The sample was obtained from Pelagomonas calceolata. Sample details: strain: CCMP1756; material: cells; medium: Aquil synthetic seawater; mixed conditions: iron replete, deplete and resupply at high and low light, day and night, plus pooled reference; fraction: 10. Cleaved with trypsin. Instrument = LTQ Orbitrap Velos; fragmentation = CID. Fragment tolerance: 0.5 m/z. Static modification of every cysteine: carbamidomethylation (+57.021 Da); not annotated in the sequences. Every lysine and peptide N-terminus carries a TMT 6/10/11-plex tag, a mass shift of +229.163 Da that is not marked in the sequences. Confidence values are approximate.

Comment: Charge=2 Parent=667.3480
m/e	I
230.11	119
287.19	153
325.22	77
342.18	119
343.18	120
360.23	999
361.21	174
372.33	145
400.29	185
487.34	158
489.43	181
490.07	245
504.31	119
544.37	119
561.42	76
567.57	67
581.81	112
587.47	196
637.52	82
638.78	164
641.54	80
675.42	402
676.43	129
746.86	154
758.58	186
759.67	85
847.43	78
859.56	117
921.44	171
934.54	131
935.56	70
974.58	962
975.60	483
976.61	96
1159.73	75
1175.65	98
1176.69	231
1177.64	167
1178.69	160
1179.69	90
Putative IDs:
1) GLSGDVTDQGR (very strong, 99%)
Mods: only the fixed ones; Calculated monoisotopic mass: 1332.6836 Da; Cleavages seen: 9 of 10; Organism: Pelagomonas calceolata; Observed mass: 1332.681 Da; Order taken from the database: Q9-G10
Interpreted peaks: b1 at 287.19; y3-H2O at 342.18; y3-NH3 at 343.18; y3 at 360.23; y3 isotope at 361.21; a2 at 372.33; b2 at 400.29; b3 at 487.34; b4 at 544.37; b5-H2O at 641.54; y6 at 675.42; y6 isotope at 676.43; b6 at 758.58; b6 isotope at 759.67; y8 at 847.43; b7 at 859.56; y9 at 934.54; y9 isotope at 935.56; b8 at 974.58; b8 isotope at 975.60; b10 at 1159.73